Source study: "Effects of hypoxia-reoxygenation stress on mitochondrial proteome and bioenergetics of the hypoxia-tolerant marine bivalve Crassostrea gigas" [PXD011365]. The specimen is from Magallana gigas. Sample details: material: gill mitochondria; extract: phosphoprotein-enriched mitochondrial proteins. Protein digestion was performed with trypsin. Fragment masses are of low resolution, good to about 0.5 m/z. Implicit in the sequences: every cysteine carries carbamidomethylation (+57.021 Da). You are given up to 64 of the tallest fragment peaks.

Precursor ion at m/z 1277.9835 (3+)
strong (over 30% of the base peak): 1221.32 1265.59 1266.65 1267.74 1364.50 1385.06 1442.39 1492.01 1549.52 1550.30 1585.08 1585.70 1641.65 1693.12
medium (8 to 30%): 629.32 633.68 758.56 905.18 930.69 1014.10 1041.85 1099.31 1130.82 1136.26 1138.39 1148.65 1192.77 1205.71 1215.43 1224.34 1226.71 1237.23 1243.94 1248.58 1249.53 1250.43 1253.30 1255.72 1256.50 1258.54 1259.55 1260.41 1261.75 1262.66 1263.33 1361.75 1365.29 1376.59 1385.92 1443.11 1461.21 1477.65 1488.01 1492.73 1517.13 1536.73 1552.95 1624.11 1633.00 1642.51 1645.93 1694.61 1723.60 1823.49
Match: SQGNYIADVDGNVMLDIFTQIASIPIGYNHPNLLK selected as M+1
Match confidence: 45%
Also possible: SQGNYIADVDGNVMLDIFTQIASIPIGYNHPN[+0.9840]LLK (15%); SQGNYIADVDGNVMLDIFTQIASIPIGYN[+0.9840]HPNLLK (10%); SQGNYIADVDGNVMLDIFTQ[+0.9840]IASIPIGYNHPNLLK (5%)
Observed mass: 3830.929 Da (M+1 peak)
Annotated peaks, assuming the first: y11 at 1265.59; y11 13C at 1266.65; y12-NH3 at 1361.75; y25(2+) at 1385.06; y26(2+) at 1442.39; y27(2+) at 1492.01; y14 at 1536.73; y28(2+) at 1549.52; y29(2+) at 1585.08; y30(2+) at 1641.65